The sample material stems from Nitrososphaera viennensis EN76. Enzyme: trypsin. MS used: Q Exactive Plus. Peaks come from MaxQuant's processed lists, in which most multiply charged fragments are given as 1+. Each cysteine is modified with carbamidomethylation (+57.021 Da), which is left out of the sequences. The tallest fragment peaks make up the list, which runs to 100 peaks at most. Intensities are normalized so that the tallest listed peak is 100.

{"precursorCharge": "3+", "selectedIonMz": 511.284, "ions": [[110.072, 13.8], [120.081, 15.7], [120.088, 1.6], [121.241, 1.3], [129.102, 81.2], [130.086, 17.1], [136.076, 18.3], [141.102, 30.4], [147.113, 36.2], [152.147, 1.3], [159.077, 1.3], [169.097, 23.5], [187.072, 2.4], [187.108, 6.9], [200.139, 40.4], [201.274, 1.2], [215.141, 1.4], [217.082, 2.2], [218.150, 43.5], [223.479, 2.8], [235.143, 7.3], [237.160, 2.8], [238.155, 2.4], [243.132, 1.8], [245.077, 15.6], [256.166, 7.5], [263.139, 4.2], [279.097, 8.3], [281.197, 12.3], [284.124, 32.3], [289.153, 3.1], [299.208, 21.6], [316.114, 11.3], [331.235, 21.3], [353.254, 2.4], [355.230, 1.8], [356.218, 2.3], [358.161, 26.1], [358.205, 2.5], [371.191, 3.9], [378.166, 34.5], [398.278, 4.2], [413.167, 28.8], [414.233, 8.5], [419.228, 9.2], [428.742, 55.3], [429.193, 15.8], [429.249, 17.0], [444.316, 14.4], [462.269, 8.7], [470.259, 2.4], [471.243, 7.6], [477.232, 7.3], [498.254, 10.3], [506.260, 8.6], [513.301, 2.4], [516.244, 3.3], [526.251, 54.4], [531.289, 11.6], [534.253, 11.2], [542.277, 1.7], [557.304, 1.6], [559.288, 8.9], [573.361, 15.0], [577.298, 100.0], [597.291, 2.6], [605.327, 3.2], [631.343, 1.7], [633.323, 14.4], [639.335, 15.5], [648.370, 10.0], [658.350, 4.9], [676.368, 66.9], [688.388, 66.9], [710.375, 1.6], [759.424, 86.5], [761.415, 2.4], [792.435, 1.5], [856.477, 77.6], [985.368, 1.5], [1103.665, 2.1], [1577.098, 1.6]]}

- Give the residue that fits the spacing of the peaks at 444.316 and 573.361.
  The gap comes to 129.045. The residue that fits is glutamate (E), residue mass 129.043.

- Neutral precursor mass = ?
  From (m/z − 1.00728) × 3 we get 1530.830 Da.

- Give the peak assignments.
  y1 (147.113) | y2 (218.150) | y3 (331.235) | y4 (444.316) | y5 (573.361) | y6 (688.388) | y7 (759.424) | y8 (856.477) | y8++ (428.742) | b2 (200.139) | b3 (299.208) | b4 (462.269) | b5 (577.298) | b5++ (289.153) | b6 (676.368) | y1-H2O (129.102) | y1-NH3 (130.086) | b3-H2O (281.197) | b3-H2O++ (141.102) | b5-H2O (559.288) | b6-H2O (658.350) | b9-H2O++ (471.243) | a6 (648.370) | int. AD-CO (159.077) | int. PA (169.097) | int. AD (187.072) | int. DE-CO (217.082) | int. VY-CO (235.143) | int. EL (243.132) | int. DE (245.077) | int. VY (263.139) | int. YD (279.097) | int. PAD (284.124) | int. ADE (316.114) | int. ELI (356.218) | int. DEL (358.161) | int. VYD (378.166) | int. PADE (413.167) | int. VYDV (477.232) | int. KVYD (506.260) | int. PADEL (526.251) | int. PADELI (639.335) | immonium Y (136.076)

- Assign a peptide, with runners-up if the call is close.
  #1 AKVYDVPADELIAK: 0.99

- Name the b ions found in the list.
  b2, b3, b4, b5 and b6.

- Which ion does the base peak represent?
  The ion b5 gives the peak at m/z 577.298; it corresponds to the first 5 residues (AKVYD), charge 1+.

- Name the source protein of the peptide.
  Small ribosomal subunit protein eS19 (rps19e, A0A060HNG4), residues 2 to 15.